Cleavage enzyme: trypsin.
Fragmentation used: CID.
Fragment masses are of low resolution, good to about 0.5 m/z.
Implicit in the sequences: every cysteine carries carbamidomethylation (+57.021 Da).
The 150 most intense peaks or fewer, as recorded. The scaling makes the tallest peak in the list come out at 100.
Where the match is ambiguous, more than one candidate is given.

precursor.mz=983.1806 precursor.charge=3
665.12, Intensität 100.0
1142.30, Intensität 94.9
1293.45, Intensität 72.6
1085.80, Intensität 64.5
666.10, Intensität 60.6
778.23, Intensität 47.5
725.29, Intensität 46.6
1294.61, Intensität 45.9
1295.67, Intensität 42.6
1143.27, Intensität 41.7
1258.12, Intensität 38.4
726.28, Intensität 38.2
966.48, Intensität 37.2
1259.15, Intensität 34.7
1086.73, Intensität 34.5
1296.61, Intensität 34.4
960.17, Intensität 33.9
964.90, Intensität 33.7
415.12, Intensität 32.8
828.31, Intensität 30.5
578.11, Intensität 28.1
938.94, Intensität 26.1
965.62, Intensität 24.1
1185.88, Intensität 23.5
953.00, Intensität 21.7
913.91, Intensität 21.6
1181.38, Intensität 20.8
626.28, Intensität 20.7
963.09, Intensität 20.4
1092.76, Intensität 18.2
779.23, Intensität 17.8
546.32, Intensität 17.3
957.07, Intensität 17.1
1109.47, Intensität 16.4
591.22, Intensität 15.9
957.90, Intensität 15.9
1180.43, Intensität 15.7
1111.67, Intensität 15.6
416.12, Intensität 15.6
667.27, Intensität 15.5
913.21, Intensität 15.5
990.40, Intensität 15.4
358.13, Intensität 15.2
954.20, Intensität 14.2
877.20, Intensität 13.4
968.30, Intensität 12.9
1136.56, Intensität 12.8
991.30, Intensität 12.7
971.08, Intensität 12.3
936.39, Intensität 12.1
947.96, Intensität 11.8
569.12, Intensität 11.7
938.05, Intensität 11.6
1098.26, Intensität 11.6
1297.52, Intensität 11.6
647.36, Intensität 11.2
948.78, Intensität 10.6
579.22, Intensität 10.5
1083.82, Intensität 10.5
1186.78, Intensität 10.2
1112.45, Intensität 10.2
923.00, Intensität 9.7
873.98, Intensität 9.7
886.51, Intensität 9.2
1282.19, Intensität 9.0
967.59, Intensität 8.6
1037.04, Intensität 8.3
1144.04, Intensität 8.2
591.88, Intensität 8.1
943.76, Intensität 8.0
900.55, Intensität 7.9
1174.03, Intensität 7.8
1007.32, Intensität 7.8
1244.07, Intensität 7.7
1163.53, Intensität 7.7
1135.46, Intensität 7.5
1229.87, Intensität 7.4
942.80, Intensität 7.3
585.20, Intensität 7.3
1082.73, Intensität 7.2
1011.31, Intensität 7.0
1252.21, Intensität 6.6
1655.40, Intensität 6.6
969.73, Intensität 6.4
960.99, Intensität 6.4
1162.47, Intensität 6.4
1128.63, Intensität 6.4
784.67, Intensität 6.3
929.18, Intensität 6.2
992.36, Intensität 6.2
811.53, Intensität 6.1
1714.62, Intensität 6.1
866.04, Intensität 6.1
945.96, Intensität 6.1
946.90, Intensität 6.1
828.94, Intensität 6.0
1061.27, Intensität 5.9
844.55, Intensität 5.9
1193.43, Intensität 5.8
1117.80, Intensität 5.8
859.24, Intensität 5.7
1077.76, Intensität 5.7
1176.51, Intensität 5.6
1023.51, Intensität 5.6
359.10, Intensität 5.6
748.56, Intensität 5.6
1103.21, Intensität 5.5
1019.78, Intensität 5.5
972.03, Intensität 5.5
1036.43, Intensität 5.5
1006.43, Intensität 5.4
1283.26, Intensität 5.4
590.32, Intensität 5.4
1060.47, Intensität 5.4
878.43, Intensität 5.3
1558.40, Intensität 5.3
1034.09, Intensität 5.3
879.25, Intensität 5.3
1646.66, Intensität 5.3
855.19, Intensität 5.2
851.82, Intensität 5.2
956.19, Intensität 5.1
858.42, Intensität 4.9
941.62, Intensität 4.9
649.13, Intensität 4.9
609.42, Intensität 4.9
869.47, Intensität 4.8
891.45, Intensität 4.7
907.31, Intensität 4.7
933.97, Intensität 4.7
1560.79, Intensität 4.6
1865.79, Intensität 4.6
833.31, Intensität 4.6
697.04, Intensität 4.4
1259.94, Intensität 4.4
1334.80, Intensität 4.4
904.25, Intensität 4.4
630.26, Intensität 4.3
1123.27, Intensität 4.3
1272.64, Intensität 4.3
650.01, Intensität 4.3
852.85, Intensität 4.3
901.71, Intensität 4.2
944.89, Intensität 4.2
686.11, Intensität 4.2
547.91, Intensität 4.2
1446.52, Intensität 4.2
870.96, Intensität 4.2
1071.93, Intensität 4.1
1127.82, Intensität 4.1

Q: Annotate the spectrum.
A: y3 = 358.13, y4 = 415.12, b5 = 569.12, y5 = 578.11, y5 iso1 = 579.22, b6 = 626.28, y6 = 665.12, b7 = 725.29, y7 = 778.23, y15++ = 828.31, b17++ = 833.31, y8 = 877.20, y9 = 1006.43, b21++ = 1085.80, b11 = 1109.47, y10 = 1135.46, b22++ = 1142.30, b12-H2O = 1162.47, b12 = 1180.43, b23++ = 1185.88, b24-H2O++ = 1258.12, b13 = 1293.45, b13 iso1 = 1294.61

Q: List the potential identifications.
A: VPSWVGVPTSVALPFGAFEEVLSYGPNK
Estimated confidence: very high

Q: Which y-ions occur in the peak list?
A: y3, y4, y5, y6, y7, y8, y9, y10 and y15.

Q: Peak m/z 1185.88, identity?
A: m/z 1185.88: b23++, the first 23 residues (VPSWVGVPTSVALPFGAFEEVLS), charge 2+.

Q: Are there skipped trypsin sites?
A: None.

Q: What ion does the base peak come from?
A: The ion at m/z 665.12 is y6, corresponding to the last 6 residues (SYGPNK), charge 1+.